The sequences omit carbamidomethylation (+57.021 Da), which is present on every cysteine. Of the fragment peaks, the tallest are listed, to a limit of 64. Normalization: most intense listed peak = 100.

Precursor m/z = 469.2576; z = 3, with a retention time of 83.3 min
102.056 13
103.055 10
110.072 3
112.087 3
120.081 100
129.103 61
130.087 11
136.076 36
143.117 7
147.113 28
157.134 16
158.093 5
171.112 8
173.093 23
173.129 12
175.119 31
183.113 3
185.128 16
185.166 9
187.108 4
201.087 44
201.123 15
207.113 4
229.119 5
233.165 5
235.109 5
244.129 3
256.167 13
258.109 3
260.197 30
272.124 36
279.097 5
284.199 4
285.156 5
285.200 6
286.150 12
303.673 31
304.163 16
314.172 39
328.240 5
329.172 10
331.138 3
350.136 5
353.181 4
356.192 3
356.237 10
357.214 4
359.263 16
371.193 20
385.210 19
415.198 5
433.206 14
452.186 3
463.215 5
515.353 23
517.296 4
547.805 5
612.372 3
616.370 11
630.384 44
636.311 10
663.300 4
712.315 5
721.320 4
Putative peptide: AELAYDIDGVVIK 0.99
Modified residues: none
Formula: C64H104N14O21
Calculated mass: 1404.7500 Da
Precursor mass error: +0.7 ppm
Explained intensity: 51%
Backbone bonds with an ion: 9 of 12
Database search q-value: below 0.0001
Taxon: Streptococcus mutans
Neutral mass: 1404.751 Da
Order not fixed by the main ion series: A1-E2, Y5-D6, G9-V10
Fragment matches: y1-H2O+ 129.10 | b2+ 201.09 | y6+ 630.38 | b3+ 314.17 | DGV internal 272.12 | immonium Y 136.08 | y2+ 260.20 | y1+ 147.11 | y5+ 515.35 | a2+ 173.09 | DGVV internal 371.19 | b4+ 385.21 | y3+ 359.26 | immonium E 102.06 | GVV internal 256.17 | y1-NH3+ 130.09 | AYD internal 350.14 | a4+ 357.21 | b6+ 663.30 | y6-H2O+ 612.37

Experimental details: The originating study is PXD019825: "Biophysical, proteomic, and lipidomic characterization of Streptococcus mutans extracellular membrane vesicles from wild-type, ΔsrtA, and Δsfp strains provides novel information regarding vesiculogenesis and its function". Sample: Streptococcus mutans serotype C. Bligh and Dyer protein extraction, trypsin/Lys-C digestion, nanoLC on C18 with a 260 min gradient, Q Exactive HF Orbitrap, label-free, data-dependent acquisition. The sample was digested using trypsin. Instrument used: Q Exactive HF.